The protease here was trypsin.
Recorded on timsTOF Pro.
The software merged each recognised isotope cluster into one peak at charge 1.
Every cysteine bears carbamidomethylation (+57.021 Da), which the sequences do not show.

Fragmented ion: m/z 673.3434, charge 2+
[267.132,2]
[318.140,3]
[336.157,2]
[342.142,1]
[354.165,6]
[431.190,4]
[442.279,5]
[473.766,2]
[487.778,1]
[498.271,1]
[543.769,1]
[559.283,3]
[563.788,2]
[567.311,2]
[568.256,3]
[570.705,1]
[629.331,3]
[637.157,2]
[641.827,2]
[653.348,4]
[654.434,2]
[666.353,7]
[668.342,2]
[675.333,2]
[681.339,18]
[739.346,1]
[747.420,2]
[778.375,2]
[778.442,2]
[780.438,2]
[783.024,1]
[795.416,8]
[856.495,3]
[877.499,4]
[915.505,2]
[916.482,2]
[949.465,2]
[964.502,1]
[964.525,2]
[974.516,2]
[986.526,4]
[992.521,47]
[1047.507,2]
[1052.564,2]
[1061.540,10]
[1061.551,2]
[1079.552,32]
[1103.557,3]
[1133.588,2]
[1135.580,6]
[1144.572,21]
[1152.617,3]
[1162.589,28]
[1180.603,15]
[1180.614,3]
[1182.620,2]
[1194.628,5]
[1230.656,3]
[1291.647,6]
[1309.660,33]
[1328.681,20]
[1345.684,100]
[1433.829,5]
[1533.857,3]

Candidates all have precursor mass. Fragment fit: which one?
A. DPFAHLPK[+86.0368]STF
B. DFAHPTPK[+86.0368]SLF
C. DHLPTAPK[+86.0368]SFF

Answer A: DPFAHLPK[+86.0368]STF. Ion types: b and y; matched: 15 for A, 4 for B and 2 for C.

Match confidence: 0.90
Fragment assignments: {"267.13": "y2+", "336.16": "y3-H2O+", "342.14": "b3-H2O+", "354.17": "y3+", "431.19": "b4+", "567.31": "y9++", "568.26": "b5+", "681.34": "b6+", "778.38": "b7+", "778.44": "y6+", "915.51": "y7+", "964.53": "a8+", "974.52": "b8-H2O+", "986.53": "y8+", "992.52": "b8+", "1061.54": "b9-H2O+", "1079.55": "b9+", "1133.59": "y9+", "1162.59": "b10-H2O+", "1180.60": "b10+", "1230.66": "y10+", "1345.68": "precursor+"}